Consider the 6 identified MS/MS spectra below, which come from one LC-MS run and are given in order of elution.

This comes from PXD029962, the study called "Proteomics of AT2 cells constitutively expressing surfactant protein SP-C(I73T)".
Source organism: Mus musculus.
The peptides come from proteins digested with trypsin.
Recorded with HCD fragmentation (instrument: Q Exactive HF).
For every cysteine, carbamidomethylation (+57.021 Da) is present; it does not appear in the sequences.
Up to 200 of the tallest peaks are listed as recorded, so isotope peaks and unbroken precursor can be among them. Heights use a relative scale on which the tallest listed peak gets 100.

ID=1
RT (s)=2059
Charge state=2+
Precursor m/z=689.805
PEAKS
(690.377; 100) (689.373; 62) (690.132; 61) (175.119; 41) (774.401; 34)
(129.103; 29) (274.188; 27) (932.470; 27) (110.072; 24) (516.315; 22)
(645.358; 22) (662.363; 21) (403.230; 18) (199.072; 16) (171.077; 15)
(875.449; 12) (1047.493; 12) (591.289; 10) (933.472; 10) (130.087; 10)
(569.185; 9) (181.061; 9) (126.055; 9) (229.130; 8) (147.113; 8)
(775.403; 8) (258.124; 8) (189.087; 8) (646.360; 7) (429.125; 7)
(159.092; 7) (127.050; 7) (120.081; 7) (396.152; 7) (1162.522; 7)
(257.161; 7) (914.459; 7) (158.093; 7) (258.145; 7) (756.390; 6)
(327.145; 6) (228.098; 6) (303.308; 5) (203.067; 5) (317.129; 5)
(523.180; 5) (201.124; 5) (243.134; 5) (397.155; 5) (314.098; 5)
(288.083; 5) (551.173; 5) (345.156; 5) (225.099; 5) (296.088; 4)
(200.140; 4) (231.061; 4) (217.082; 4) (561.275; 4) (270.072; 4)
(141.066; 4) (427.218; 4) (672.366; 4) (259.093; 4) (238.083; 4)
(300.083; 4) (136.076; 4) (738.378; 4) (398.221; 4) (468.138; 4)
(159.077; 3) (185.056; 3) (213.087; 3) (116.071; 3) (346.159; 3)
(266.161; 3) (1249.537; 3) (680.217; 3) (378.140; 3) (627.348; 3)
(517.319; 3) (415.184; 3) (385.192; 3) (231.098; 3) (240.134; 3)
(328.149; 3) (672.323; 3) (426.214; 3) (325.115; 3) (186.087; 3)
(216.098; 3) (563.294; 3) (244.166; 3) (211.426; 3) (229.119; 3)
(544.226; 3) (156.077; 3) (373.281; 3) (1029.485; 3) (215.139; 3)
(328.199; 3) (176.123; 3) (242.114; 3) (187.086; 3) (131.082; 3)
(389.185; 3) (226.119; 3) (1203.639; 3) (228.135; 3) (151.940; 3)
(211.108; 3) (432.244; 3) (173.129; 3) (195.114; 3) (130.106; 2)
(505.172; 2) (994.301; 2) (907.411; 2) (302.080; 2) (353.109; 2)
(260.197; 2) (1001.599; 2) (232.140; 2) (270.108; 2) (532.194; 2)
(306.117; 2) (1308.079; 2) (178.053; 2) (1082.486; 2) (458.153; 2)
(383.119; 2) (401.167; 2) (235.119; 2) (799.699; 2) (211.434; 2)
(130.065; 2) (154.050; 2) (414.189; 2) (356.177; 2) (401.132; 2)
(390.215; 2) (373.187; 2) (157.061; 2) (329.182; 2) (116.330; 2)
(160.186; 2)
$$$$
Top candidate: ESDDGTEELEVR, confident, 99%
Modifications: none
Backbone bonds with an ion: 10 of 11
Protein: Gephyrin (Gphn, Q8BUV3)
Location: 468-479
Residues whose order the peaks leave open: E1-S2
What each peak is: 131.082 is internal GT-CO; 141.066 is internal GT-H2O; 158.093 is y(1)-NH3+; 159.077 is internal GT; 175.119 is y(1)+; 176.123 is y(1)+ iso1; 185.056 is internal SD-H2O; 189.087 is a(2)+; 199.072 is b(2)-H2O+; 201.124 is internal EV-CO; 203.067 is internal SD; 211.108 is internal EV-H2O; 213.087 is internal TE-H2O; 215.139 is internal EL-CO; 217.082 is b(2)+; 229.119 is internal EV; 231.061 is internal DD; 231.098 is internal TE; 243.134 is internal EL; 257.161 is y(2)-NH3+; 259.093 is internal EE; 274.188 is y(2)+; 288.083 is internal DDG; 314.098 is b(3)-H2O+; 403.230 is y(3)+; 429.125 is b(4)-H2O+; 516.315 is y(4)+; 517.319 is y(4)+ iso1; 627.348 is y(5)-H2O+; 645.358 is y(5)+; 646.360 is y(5)+ iso1; 756.390 is y(6)-H2O+; 774.401 is y(6)+; 775.403 is y(6)+ iso1; 875.449 is y(7)+; 914.459 is y(8)-H2O+; 932.470 is y(8)+; 933.472 is y(8)+ iso1; 1029.485 is y(9)-H2O+; 1047.493 is y(9)+; 1162.522 is y(10)+

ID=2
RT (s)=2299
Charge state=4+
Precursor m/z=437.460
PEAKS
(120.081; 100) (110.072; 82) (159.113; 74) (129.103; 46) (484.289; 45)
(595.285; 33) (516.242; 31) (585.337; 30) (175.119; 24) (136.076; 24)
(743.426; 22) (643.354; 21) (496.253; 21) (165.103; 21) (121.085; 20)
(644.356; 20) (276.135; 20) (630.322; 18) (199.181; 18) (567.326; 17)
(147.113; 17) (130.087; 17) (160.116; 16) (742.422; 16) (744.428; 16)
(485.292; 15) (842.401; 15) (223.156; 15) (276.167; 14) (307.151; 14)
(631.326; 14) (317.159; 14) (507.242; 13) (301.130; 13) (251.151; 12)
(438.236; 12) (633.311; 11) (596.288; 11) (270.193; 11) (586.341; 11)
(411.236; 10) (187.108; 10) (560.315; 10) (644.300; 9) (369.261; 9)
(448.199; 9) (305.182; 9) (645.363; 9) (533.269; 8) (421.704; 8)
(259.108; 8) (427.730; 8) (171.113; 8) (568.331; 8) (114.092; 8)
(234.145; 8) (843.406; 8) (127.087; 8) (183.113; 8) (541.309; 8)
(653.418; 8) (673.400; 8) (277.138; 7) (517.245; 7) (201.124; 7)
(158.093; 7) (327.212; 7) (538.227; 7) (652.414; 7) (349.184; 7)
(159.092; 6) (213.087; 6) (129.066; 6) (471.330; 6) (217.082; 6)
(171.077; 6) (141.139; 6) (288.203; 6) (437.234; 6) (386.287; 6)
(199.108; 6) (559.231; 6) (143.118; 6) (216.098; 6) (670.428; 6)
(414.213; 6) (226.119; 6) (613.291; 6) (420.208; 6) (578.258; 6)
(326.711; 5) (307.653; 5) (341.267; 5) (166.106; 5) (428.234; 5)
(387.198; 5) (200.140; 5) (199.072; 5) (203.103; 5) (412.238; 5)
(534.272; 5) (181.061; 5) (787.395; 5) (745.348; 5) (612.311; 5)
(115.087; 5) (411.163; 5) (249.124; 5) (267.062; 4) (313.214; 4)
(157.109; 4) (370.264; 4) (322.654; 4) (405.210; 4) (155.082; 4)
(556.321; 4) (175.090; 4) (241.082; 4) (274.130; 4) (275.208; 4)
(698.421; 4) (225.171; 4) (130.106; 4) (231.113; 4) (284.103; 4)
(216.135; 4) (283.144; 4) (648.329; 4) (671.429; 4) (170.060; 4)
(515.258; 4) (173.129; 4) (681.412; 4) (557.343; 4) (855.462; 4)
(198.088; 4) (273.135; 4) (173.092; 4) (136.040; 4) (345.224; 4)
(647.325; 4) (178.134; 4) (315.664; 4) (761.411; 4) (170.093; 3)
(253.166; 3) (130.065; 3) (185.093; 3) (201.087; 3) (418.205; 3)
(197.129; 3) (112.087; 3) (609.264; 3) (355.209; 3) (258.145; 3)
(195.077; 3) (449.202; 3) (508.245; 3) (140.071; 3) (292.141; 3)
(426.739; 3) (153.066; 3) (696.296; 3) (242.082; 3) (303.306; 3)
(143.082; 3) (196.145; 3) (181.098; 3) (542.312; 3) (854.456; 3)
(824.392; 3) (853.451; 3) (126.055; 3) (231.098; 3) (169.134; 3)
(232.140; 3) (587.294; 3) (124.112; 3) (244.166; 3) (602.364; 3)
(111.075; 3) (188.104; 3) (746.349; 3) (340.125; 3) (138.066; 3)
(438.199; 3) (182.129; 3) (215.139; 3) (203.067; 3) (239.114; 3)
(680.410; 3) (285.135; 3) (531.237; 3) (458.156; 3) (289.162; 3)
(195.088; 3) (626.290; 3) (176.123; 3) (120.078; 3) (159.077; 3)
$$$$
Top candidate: NTEFYHIPTHSDASK, confident, 99%
Modifications: none
Backbone bonds with an ion: 9 of 14
Protein: PDZ and LIM domain protein 5 (Pdlim5, Q8CI51)
Location: 247-261
Residues whose order the peaks leave open: N1-T2, E3-I7
What each peak is: 110.072 is Imm-H; 111.075 is Imm-H iso1; 120.081 is Imm-F; 121.085 is Imm-F iso1; 129.103 is y(1)-H2O+; 130.087 is y(1)-NH3+; 130.106 is y(1)-H2O+ iso1; 136.076 is Imm-Y; 147.113 is y(1)+; 188.104 is a(2)+; 198.088 is b(2)-H2O+; 199.072 is b(2)-NH3+; 216.098 is b(2)+; 216.135 is y(2)-H2O+; 234.145 is y(2)+; 249.124 is y(7)+++; 305.182 is y(3)+; 322.654 is y(6)++; 340.125 is internal HSD; 411.163 is internal HSDA; 414.213 is internal YHI; 420.208 is y(4)+; 421.704 is y(8)++; 448.199 is internal FYH; 449.202 is internal FYH iso1; 507.242 is y(5)+; 508.245 is y(5)+ iso1; 538.227 is internal PTHSD; 609.264 is internal PTHSDA; 626.290 is y(6)-H2O+; 644.300 is y(6)+; 745.348 is y(7)+; 746.349 is y(7)+ iso1; 824.392 is y(8)-H2O+; 842.401 is y(8)+; 843.406 is y(8)+ iso1

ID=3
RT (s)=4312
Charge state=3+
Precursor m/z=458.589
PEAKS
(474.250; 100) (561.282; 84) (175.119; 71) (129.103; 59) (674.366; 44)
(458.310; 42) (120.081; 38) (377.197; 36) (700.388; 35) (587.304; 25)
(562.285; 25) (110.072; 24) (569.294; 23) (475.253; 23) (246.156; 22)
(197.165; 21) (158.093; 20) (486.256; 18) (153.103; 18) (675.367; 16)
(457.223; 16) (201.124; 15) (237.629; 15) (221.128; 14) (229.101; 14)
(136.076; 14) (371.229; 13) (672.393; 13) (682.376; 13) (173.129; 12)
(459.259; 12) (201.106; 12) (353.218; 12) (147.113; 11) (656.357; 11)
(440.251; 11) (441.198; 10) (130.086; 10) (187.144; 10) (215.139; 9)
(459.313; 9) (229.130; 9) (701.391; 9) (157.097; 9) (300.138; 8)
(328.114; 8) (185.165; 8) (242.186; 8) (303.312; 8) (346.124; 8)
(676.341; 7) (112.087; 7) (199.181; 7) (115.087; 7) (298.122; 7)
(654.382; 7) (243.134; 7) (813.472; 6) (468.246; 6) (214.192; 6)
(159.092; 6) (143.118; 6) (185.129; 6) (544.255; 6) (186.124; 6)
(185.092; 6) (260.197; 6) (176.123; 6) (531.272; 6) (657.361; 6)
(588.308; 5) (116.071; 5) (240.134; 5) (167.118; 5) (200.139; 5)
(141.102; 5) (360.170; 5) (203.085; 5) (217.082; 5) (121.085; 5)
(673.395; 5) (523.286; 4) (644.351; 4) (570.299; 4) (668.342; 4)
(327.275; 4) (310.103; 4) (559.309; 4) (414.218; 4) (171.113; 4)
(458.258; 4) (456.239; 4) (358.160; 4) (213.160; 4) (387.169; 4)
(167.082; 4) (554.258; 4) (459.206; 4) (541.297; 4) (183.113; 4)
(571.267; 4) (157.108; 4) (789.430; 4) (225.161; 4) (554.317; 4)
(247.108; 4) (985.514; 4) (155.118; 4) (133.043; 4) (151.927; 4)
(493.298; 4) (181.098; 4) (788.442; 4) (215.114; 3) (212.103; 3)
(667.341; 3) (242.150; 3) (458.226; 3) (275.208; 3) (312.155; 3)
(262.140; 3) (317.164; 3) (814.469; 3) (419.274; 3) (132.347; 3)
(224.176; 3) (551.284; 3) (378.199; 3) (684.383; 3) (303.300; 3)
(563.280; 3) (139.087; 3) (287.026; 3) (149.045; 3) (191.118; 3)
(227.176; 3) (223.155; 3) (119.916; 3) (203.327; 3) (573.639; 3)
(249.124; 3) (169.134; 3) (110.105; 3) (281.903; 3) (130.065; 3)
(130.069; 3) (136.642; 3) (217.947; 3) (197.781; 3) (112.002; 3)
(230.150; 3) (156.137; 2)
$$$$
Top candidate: KLEDTILSPMAR, confident, 99%
Modifications: none
Backbone bonds with an ion: 10 of 11
Protein: Ciliary rootlet coiled-coil protein 2 (Crocc2, F6XLV1)
Location: 27-38
Residues whose order the peaks leave open: K1-L2
What each peak is: 112.087 is Imm-R-NH3; 157.097 is internal SP-CO; 157.108 is y(1)-H2O+; 158.093 is y(1)-NH3+; 167.082 is internal SP-H2O; 173.129 is internal LS-CO; 175.119 is y(1)+; 176.123 is y(1)+ iso1; 183.113 is internal LS-H2O; 185.092 is internal SP; 187.144 is internal TI-CO; 199.181 is internal IL-CO; 201.106 is internal PM-CO; 201.124 is internal LS; 203.085 is internal MA; 214.192 is a(2)+; 215.139 is internal TI; 217.082 is internal DT; 224.176 is b(2)-H2O+; 225.161 is b(2)-NH3+; 227.176 is internal IL; 229.101 is internal PM; 229.130 is y(2)-NH3+; 237.629 is y(4)++; 242.186 is b(2)+; 243.134 is internal LE; 246.156 is y(2)+; 300.138 is internal PMA; 328.114 is internal EDT-H2O; 346.124 is internal EDT; 353.218 is b(3)-H2O+; 358.160 is internal LED; 360.170 is y(3)-NH3+; 371.229 is b(3)+; 377.197 is y(3)+; 378.199 is y(3)+ iso1; 387.169 is internal SPMA; 456.239 is y(4)-H2O+; 458.258 is a(4)+; 459.206 is internal LEDT; 468.246 is b(4)-H2O+; 474.250 is y(4)+; 475.253 is y(4)+ iso1; 486.256 is b(4)+; 544.255 is y(5)-NH3+; 559.309 is a(5)+; 561.282 is y(5)+; 562.285 is y(5)+ iso1; 569.294 is b(5)-H2O+; 570.299 is b(5)-H2O+ iso1; 587.304 is b(5)+; 588.308 is b(5)+ iso1; 656.357 is y(6)-H2O+; 657.361 is y(6)-H2O+ iso1; 672.393 is a(6)+; 673.395 is a(6)+ iso1; 674.366 is y(6)+; 675.367 is y(6)+ iso1; 682.376 is b(6)-H2O+; 700.388 is b(6)+; 701.391 is b(6)+ iso1; 813.472 is b(7)+; 814.469 is b(7)+ iso1; 985.514 is y(9)-H2O+

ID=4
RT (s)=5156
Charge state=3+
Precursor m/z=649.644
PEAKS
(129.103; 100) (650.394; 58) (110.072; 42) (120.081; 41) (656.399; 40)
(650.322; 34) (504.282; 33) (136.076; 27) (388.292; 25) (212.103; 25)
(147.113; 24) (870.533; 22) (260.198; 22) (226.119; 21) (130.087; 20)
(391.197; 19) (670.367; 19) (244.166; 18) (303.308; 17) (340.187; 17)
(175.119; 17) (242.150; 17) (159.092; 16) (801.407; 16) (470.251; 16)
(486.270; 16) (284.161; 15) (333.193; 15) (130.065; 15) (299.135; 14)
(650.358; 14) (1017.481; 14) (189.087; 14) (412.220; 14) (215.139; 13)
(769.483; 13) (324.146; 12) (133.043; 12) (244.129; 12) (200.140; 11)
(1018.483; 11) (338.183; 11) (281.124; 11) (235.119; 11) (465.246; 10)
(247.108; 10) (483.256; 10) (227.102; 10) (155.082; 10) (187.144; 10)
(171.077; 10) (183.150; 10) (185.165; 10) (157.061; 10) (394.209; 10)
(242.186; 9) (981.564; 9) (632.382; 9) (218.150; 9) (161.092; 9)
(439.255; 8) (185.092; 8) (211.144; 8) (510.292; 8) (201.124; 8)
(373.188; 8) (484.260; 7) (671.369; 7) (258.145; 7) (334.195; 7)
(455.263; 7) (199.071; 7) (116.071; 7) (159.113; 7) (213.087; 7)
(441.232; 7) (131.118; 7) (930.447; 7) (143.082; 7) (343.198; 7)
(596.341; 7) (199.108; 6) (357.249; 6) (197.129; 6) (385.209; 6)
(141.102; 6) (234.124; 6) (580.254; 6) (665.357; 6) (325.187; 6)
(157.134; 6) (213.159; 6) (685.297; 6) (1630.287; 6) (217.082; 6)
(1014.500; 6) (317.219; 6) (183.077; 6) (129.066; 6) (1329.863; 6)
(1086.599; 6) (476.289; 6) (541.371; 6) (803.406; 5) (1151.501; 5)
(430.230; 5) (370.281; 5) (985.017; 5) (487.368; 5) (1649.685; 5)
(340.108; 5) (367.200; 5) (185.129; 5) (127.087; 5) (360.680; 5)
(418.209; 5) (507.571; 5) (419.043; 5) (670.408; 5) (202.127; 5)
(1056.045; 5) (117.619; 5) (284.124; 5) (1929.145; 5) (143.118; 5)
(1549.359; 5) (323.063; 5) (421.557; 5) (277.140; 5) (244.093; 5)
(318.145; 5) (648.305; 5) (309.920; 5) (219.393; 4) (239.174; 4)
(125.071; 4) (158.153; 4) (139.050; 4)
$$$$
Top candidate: LPGGSIASSCSEMSLHWK, confident, 98%
Modifications: only the fixed ones
Backbone bonds with an ion: 9 of 17
Residues whose order the peaks leave open: L1-P2, I6-A7, S8-E12, S14-L15
What each peak is: 110.072 is Imm-H; 129.103 is y(1)-H2O+; 130.087 is y(1)-NH3+; 133.043 is Imm-C(cam); 147.113 is y(1)+; 159.092 is Imm-W; 183.150 is a(2)+; 211.144 is b(2)+; 325.187 is b(4)+; 333.193 is y(2)+; 334.195 is y(2)+ iso1; 394.209 is b(5)-H2O+; 412.220 is b(5)+; 470.251 is y(3)+; 580.254 is y(9)-H2O++; 596.341 is b(7)+; 665.357 is b(8)-H2O+; 670.367 is y(5)+; 671.369 is y(5)+ iso1; 801.407 is y(6)+
Another precursor seems to contribute: STLQTLPEIVAK [z=2] - 189.087 is b(2)+; 218.150 is y(2)+; 317.219 is y(3)+; 430.230 is b(4)+; 656.399 is y(6)+; 769.483 is y(7)+; 870.533 is y(8)+

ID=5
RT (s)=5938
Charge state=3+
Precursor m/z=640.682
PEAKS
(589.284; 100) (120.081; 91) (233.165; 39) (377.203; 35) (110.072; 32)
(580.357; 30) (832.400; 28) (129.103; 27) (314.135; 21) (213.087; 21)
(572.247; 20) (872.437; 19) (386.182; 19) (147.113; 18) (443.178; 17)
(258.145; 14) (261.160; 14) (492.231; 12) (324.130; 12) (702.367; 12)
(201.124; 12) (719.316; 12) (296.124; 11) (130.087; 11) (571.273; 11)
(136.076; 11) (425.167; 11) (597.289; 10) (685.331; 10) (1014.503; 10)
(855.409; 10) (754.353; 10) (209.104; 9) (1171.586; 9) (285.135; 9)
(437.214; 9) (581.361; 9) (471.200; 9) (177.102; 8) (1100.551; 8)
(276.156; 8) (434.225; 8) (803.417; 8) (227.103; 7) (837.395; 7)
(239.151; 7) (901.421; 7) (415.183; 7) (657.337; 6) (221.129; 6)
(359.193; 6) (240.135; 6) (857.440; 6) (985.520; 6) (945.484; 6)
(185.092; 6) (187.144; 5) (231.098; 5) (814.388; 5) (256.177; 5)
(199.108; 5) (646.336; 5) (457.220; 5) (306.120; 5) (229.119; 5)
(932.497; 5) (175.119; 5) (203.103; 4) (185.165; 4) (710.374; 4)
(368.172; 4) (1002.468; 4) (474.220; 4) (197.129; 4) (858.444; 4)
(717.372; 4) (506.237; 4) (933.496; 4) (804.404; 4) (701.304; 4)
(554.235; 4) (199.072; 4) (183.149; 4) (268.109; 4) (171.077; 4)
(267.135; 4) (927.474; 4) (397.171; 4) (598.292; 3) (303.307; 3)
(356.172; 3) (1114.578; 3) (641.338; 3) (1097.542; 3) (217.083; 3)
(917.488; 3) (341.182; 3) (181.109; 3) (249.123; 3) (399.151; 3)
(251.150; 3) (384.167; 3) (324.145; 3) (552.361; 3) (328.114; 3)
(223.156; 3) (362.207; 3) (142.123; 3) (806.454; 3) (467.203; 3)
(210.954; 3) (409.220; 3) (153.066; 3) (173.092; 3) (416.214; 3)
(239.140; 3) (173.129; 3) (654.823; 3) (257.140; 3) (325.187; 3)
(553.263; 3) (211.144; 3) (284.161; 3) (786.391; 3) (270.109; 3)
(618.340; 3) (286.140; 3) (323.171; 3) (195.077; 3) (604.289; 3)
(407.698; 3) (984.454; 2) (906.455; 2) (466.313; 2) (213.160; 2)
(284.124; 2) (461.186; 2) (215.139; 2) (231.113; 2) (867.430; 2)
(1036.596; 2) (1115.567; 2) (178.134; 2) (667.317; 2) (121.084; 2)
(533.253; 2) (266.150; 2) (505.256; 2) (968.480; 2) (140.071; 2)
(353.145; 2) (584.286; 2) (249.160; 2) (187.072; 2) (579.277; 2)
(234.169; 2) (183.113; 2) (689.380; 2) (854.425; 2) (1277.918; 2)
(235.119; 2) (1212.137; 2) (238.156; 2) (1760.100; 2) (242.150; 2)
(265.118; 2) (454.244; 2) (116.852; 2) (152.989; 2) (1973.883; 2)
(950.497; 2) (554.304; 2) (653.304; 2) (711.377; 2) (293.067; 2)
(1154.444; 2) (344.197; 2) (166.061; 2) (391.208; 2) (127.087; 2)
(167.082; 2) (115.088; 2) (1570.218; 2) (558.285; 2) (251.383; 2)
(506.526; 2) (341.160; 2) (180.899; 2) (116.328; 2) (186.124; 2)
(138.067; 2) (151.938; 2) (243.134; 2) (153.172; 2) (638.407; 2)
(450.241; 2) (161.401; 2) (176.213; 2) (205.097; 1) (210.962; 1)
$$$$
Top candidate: VRPLNPEGSLFLYGTEK, confident, 99%
Modifications: none
Backbone bonds with an ion: 11 of 16
Protein: Serine/threonine-protein kinase MRCK gamma (Cdc42bpg, Q80UW5)
Location: 1355-1371
Residues whose order the peaks leave open: V1-R2, P3-L4, P6-E7, G8-L10
What each peak is: 120.081 is b(2)-NH3++; 129.103 is y(1)-H2O+; 130.087 is y(1)-NH3+; 136.076 is Imm-Y; 147.113 is y(1)+; 209.104 is y(4)-NH3++; 239.151 is b(2)-NH3+; 256.177 is b(2)+; 258.145 is y(2)-H2O+; 276.156 is y(2)+; 284.124 is internal PEG; 325.187 is internal PLN; 359.193 is y(3)-H2O+; 377.203 is y(3)+; 416.214 is y(4)-H2O+; 434.225 is y(4)+; 466.313 is b(4)+; 552.361 is a(5)+; 579.277 is y(5)-H2O+; 580.357 is b(5)+; 581.361 is b(5)+ iso1; 597.289 is y(5)+; 598.292 is y(5)+ iso1; 710.374 is y(6)+; 711.377 is y(6)+ iso1; 806.454 is b(7)+; 857.440 is y(7)+; 858.444 is y(7)+ iso1; 932.497 is b(9)-H2O+; 933.496 is b(9)-H2O+ iso1; 1097.542 is y(10)-NH3+; 1114.578 is y(10)+

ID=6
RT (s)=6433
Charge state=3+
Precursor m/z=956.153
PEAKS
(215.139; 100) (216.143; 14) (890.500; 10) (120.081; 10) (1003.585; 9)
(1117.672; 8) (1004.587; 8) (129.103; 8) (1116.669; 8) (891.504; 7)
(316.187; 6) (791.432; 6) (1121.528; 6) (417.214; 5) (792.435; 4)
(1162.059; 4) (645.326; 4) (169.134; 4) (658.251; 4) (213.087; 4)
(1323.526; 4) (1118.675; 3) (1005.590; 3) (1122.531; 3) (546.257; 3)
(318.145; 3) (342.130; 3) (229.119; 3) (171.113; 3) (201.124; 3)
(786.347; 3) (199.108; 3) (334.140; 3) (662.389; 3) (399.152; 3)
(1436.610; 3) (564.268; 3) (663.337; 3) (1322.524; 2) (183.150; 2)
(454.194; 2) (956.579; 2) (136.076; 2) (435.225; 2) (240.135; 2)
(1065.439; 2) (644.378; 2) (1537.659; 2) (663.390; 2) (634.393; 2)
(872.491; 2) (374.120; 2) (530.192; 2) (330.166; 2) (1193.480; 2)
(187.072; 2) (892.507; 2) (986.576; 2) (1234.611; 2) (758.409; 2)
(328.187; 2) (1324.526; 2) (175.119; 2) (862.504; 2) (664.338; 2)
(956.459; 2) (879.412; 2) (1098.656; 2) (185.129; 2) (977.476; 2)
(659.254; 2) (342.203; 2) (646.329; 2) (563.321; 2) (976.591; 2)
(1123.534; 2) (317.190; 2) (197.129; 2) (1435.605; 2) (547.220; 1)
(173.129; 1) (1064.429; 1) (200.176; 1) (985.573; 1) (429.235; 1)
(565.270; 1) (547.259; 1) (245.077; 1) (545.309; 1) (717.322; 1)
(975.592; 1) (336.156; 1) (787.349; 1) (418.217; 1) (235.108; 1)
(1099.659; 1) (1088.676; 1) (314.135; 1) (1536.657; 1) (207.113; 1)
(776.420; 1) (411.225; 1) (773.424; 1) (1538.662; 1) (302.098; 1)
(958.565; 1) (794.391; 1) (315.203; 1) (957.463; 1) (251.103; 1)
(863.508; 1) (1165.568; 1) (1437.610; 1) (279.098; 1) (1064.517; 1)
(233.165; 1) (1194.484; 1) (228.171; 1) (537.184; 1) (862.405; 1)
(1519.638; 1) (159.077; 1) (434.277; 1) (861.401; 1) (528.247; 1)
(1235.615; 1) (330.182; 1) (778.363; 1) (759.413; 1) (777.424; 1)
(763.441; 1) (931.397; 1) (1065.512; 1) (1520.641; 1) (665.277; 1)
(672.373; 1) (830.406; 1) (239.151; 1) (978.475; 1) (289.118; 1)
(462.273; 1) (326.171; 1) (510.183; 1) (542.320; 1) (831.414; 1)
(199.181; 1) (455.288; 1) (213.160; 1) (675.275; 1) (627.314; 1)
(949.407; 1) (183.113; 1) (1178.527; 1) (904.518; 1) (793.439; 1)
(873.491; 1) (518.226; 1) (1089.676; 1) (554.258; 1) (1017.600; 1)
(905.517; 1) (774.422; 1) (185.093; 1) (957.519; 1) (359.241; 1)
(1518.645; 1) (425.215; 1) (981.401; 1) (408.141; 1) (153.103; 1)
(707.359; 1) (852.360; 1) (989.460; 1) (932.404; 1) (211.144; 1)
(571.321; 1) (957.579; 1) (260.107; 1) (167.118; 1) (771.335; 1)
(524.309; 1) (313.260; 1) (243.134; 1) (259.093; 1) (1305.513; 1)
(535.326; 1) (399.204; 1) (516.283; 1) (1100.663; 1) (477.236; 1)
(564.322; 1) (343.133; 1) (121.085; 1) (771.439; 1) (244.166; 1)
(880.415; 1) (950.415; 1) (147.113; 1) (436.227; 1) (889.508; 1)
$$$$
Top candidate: KVSFTVEVLLPDEGMQKYDEELTPV, probable, 90%
Modifications: none
Backbone bonds with an ion: 11 of 24
Protein: SEC14-like 3 (S. cerevisiae) (Sec14l3, Q5SQ27)
Location: 377-401
Residues whose order the peaks leave open: K1-V2, P11-L22, P24-V25
What each peak is: 120.081 is Imm-F; 121.085 is Imm-F iso1; 136.076 is Imm-Y; 159.077 is internal EG-CO; 171.113 is internal TP-CO; 173.129 is internal TV-CO; 183.113 is internal TV-H2O; 185.093 is internal PD-CO; 187.072 is internal EG; 197.129 is y(2)-H2O+; 199.108 is internal TP; 200.176 is a(2)+; 201.124 is internal TV; 207.113 is internal SF-CO; 211.144 is b(2)-NH3+; 213.087 is internal PD; 213.160 is internal VL; 215.139 is y(2)+; 216.143 is y(2)+ iso1; 228.171 is b(2)+; 229.119 is internal VE; 235.108 is internal SF; 243.134 is internal EL; 245.077 is internal DE; 251.103 is internal YD-CO; 259.093 is internal EE; 260.107 is internal MQ; 279.098 is internal YD; 302.098 is internal DEG; 315.203 is b(3)+; 316.187 is y(3)+; 317.190 is y(3)+ iso1; 318.145 is internal SFT-H2O; 326.171 is internal LPD; 328.187 is internal VEV; 330.166 is internal TVE; 336.156 is internal SFT; 342.130 is internal PDE; 342.203 is internal EVL; 343.133 is internal PDE iso1; 374.120 is internal DEE; 399.152 is internal PDEG; 408.141 is internal YDE; 429.235 is internal TVEV; 434.277 is a(4)+; 435.225 is internal VSFT; 436.227 is internal VSFT iso1; 455.288 is internal EVLL; 462.273 is b(4)+; 477.236 is internal FTVE; 530.192 is internal PDEGM; 535.326 is a(5)+; 537.184 is internal YDEE; 545.309 is b(5)-H2O+; 563.321 is b(5)+; 564.322 is b(5)+ iso1; 634.393 is a(6)+; 644.378 is b(6)-H2O+; 658.251 is internal PDEGMQ; 659.254 is internal PDEGMQ iso1; 662.389 is b(6)+; 663.390 is b(6)+ iso1; 763.441 is a(7)+; 773.424 is b(7)-H2O+; 774.422 is b(7)-H2O+ iso1; 791.432 is b(7)+; 792.435 is b(7)+ iso1; 793.439 is b(7)+ iso2; 862.504 is a(8)+; 863.508 is a(8)+ iso1; 872.491 is b(8)-H2O+; 873.491 is b(8)-H2O+ iso1; 890.500 is b(8)+; 891.504 is b(8)+ iso1; 892.507 is b(8)+ iso2; 975.592 is a(9)+; 976.591 is a(9)+ iso1; 985.573 is b(9)-H2O+; 1003.585 is b(9)+; 1004.587 is b(9)+ iso1; 1005.590 is b(9)+ iso2; 1088.676 is a(10)+; 1089.676 is a(10)+ iso1; 1098.656 is b(10)-H2O+; 1099.659 is b(10)-H2O+ iso1; 1100.663 is b(10)-H2O+ iso2; 1116.669 is b(10)+; 1117.672 is b(10)+ iso1; 1118.675 is b(10)+ iso2